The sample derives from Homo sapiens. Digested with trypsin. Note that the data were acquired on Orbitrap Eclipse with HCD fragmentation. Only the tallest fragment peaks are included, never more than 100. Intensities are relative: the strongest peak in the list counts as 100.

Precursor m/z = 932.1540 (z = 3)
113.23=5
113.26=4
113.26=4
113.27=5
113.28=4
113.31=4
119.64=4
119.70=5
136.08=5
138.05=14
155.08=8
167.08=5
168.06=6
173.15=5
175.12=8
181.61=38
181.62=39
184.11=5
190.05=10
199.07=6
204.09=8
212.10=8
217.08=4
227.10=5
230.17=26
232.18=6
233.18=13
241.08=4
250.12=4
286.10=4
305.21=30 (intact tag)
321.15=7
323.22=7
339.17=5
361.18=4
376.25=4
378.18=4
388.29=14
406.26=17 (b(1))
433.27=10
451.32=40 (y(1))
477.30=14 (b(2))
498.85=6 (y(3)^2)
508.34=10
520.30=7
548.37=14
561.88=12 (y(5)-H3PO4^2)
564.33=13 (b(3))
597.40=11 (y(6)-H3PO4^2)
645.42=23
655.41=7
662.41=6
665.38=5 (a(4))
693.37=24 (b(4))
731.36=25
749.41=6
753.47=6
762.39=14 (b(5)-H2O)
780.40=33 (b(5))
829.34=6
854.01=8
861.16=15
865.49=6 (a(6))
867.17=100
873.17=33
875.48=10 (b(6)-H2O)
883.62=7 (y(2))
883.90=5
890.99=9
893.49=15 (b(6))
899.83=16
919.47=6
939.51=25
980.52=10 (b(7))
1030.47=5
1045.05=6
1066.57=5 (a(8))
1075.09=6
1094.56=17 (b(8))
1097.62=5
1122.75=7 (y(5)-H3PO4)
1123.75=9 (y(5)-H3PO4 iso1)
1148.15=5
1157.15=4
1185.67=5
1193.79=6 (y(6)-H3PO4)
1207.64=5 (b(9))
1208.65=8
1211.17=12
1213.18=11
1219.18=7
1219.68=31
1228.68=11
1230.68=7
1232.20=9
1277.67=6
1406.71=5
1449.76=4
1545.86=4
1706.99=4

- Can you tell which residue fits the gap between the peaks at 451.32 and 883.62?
  Peak-to-peak difference 432.30; matches lysine (K) with a TMTpro tag, residue mass 432.30.

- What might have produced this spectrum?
  [TMTpro]-TASESISNLS[Phospho]EAGS[Phospho]IK[TMTpro]K[TMTpro]
Posterior probability: 0.99

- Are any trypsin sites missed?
  1: after K16.

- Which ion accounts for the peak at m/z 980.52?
  The peak at m/z 980.52 belongs to b(7), i.e. the first 7 residues (TASESIS), charge 1+.